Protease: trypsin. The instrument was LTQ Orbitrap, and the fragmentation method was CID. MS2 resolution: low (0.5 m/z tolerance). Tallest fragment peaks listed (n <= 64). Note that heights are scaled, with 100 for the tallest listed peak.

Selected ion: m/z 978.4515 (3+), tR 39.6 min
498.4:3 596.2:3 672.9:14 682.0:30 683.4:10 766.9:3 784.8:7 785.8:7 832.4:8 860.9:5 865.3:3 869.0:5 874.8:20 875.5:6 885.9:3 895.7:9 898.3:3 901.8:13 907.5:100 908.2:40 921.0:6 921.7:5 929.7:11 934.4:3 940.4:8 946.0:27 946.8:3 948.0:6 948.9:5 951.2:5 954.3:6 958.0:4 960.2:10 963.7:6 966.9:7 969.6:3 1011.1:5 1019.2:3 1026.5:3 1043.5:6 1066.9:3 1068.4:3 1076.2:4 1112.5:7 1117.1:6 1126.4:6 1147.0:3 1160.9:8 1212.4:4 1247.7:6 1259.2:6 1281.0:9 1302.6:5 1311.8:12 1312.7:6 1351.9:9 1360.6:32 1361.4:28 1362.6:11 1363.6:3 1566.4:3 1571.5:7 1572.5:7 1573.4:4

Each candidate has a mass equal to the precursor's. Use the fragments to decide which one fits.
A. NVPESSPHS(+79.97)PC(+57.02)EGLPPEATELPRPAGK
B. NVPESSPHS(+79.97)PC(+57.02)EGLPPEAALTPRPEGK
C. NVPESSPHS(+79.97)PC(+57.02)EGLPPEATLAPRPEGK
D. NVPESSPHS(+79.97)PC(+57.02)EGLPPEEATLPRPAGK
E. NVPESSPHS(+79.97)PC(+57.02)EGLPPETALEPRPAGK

Answer B: NVPESSPHS(+79.97)PC(+57.02)EGLPPEAALTPRPEGK. Matched fragment ions of the b and y series: 12 for A, 16 for B, 14 for C, 12 for D and 12 for E.

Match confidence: 90%
Close rivals: NVPESS(+79.97)PHSPC(+57.02)EGLPPEAALTPRPEGK (prob. 5%)
Peaks accounted for, taking the likeliest candidate: {"672.9": "y13-H2O++", "682.0": "y13++", "683.4": "y6", "766.9": "y15++", "907.5": "y25+++", "929.7": "b26+++", "934.4": "b18-H3PO4++", "946.0": "prec-H3PO4+++", "948.0": "b17++", "960.2": "y18++", "1019.2": "b19++", "1026.5": "b20-H3PO4++", "1043.5": "y19++", "1112.5": "b10", "1311.8": "y25-H3PO4++", "1351.9": "y25-H2O++", "1360.6": "y25++", "1571.5": "b14", "1572.5": "b14 iso1"}